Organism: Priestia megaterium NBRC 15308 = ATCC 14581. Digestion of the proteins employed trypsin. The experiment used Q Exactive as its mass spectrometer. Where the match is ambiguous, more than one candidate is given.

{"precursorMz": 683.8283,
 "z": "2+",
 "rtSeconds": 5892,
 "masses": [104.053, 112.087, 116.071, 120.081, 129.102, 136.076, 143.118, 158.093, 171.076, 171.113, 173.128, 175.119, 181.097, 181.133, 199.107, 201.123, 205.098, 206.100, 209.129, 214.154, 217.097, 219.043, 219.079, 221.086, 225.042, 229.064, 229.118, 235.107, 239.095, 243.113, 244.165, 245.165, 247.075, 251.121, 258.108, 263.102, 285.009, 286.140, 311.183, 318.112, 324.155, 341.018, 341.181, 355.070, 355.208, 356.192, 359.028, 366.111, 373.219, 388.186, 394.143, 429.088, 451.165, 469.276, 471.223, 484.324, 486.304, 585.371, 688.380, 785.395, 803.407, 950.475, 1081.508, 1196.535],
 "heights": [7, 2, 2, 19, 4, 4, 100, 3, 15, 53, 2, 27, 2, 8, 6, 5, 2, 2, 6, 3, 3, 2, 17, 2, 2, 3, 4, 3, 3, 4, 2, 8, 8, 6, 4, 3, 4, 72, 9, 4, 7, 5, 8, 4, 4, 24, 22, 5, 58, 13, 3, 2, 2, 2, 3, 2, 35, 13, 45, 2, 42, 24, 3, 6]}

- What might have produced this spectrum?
  GIDMFDCVLPTR
P(correct): 99%

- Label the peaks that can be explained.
  m/z 143.118: a2
m/z 286.140: b3
m/z 373.219: y3
m/z 171.113: b2
m/z 688.380: y6
m/z 803.407: y7
m/z 486.304: y4
m/z 175.119: y1
m/z 356.192: y3-NH3
m/z 950.475: y8
m/z 120.081: imm. F
m/z 219.079: int DM-CO
m/z 585.371: y5
m/z 247.075: int DM
m/z 104.053: imm. M
m/z 199.107: int PT
m/z 1196.535: y10
m/z 201.123: int ID-CO
m/z 366.111: int FDC
m/z 355.208: y3-H2O
m/z 318.112: int DCV
m/z 229.118: int ID
m/z 394.143: int DMF
m/z 1081.508: y9
m/z 263.102: int FD
m/z 158.093: y1-NH3
m/z 235.107: int FD-CO
m/z 469.276: y4-NH3
m/z 112.087: imm. R-NH3
m/z 181.097: int PT-H2O
m/z 219.043: int DC
m/z 785.395: y7-H2O

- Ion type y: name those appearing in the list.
  y1, y3, y4, y5, y6, y7, y8, y9 and y10.